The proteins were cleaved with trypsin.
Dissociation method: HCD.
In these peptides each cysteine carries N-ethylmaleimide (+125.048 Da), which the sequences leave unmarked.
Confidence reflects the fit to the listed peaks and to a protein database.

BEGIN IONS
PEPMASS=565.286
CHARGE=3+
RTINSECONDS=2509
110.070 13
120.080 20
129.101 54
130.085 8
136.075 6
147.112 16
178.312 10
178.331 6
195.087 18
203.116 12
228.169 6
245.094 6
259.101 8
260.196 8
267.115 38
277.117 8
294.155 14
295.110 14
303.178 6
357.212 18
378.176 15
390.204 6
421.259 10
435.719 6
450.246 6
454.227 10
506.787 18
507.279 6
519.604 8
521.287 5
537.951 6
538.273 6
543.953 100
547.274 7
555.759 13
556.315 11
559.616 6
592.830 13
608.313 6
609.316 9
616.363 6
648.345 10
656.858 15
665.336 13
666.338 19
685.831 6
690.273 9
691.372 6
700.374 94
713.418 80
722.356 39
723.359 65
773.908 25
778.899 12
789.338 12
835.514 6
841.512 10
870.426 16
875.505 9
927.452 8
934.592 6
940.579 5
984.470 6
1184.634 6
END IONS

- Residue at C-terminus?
  K, lysine.

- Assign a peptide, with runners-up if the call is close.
    M(+15.99)FSQDEVKPGEAVIK (99%)

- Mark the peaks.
  147.112 (y1+); 260.196 (y2+); 616.363 (y6+); 713.418 (y7+); 357.212 (y7++); 841.512 (y8+); 421.259 (y8++); 940.579 (y9+); 592.830 (y11++); 656.858 (y12++); 700.374 (y13++); 773.908 (y14++); 295.110 (b2+); 129.101 (y1-H2O+); 130.085 (y1-NH3+); 648.345 (y12-NH3++); 691.372 (y13-H2O++); 690.273 (b6-CH4SO+); 789.338 (b7-CH4SO+); 267.115 (a2+); 543.953 (prec-CH4SO+++); 559.616 (prec-NH3+++); 454.227 (int(PGEAV)); 120.080 (Imm-F)
Further peaks fit a co-eluting peptide: SGGGFGGSAFAGR, 2+, precursor 564.26. Ions: 259.101 (b4+); 303.178 (y3+); 450.246 (y4+); 608.313 (y6+); 665.336 (y7+); 722.356 (y8+)